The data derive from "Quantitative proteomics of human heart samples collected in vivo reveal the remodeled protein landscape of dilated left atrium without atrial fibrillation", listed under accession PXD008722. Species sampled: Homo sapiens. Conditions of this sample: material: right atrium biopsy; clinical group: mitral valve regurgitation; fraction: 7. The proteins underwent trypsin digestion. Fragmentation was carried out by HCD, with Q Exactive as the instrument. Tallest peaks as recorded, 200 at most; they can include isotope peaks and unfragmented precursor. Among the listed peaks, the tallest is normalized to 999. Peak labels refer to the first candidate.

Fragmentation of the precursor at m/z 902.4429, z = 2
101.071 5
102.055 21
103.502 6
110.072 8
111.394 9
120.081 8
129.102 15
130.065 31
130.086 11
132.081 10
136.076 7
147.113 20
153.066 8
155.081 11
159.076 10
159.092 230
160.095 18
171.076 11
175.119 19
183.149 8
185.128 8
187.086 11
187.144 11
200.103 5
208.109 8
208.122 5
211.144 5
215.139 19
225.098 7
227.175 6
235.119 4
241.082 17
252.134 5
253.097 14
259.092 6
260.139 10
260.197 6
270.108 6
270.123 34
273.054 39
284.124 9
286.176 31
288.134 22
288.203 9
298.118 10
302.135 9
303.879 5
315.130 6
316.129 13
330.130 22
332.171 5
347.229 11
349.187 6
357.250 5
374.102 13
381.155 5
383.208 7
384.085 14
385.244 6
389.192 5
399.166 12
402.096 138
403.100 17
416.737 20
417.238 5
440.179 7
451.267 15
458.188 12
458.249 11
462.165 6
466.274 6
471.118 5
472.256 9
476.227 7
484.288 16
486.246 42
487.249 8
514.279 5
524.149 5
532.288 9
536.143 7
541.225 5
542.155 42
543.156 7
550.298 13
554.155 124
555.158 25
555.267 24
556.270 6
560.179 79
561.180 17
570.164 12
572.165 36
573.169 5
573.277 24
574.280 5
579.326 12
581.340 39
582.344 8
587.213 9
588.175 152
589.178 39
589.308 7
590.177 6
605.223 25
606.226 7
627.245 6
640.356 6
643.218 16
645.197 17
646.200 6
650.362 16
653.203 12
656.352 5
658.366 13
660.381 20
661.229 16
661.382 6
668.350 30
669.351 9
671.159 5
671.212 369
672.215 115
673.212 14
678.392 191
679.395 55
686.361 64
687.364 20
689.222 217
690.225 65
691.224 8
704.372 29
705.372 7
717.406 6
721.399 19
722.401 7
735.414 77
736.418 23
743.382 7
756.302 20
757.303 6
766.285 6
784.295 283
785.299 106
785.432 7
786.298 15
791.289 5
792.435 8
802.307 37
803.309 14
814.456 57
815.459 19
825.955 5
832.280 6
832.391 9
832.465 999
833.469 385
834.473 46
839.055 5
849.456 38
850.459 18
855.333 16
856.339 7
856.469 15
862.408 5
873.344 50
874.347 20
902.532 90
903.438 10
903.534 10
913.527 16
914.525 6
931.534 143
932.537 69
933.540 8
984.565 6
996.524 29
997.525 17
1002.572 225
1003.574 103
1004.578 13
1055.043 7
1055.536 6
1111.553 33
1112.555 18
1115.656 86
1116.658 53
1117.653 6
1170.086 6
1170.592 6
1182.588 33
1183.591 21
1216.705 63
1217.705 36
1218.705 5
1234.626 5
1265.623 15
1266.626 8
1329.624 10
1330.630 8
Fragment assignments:
y1+ +K 147.11
y2+ +L 260.20
y3+ +S 347.23
y4+ +H 484.29
y5+ +P 581.34
y6+ +P 678.39
y7+ +G 735.41
y8+ +P 832.47
y8++ 416.74
y9+ +V 931.53
y9++ 466.27
y10+ +A 1002.57
y11+ +I 1115.66
y12+ +T 1216.71
b2+ +C[Pyro-carbamidomethyl]E 273.05
b3+ +E 402.10
b4+ +W 588.18
b5+ +T 689.22
b6+ +I 802.31
b7+ +A 873.34
y1-H2O+ 129.10
y1-NH3+ 130.09
y6-H2O+ 660.38
y7-H2O+ 717.41
y8-H2O+ 814.46
y9-H2O+ 913.53
y10-H2O+ 984.57
b3-H2O+ 384.09
b4-H2O+ 570.16
b5-H2O+ 671.21
b6-H2O+ 784.30
b7-H2O+ 855.33
a3+ 374.10
a4+ 560.18
a5+ 661.23
internal PG 155.08
internal IA 185.13
internal TI-CO 187.14
internal TI 215.14
internal HS 225.10
internal PH 235.12
internal EE-H2O 241.08
internal PGP 252.13
internal EE 259.09
internal WT-CO 260.14
internal WT-H2O 270.12
internal TIA 286.18
internal WT 288.13
internal EW-H2O 298.12
internal EW 316.13
internal PPH 332.17
internal PGPP 349.19
internal TIAV 385.24
internal GPPH 389.19
internal WTIA 472.26
internal PGPPH 486.25
internal PPHSL 532.29
internal PGPPHS 573.28
immonium E 102.06
immonium H 110.07
immonium W 159.09
immonium W isotope 160.10
b3+ isotope 403.10
y8++ isotope 417.24
internal PGPPH isotope 487.25
a4+ isotope 561.18
internal PGPPHS isotope 574.28
y5+ isotope 582.34
b4+ isotope 589.18
b4+ 2nd isotope 590.18
y6-H2O+ isotope 661.38
b5-H2O+ isotope 672.22
b5-H2O+ 2nd isotope 673.21
y6+ isotope 679.40
b5+ isotope 690.23
b5+ 2nd isotope 691.22
y7+ isotope 736.42
b6-H2O+ isotope 785.30
b6-H2O+ 2nd isotope 786.30
b6+ isotope 803.31
y8-H2O+ isotope 815.46
y8+ isotope 833.47
y8+ 2nd isotope 834.47
b7-H2O+ isotope 856.34
b7+ isotope 874.35
y9-H2O+ isotope 914.53
y9+ isotope 932.54
y9+ 2nd isotope 933.54
y10+ isotope 1003.57
y10+ 2nd isotope 1004.58
y11+ isotope 1116.66
y11+ 2nd isotope 1117.65
y12+ isotope 1217.71
y12+ 2nd isotope 1218.71
Best candidate: C[Pyro-carbamidomethyl]EEWTIAVPGPPHSLK [75%]
Neutral mass: 1802.871 Da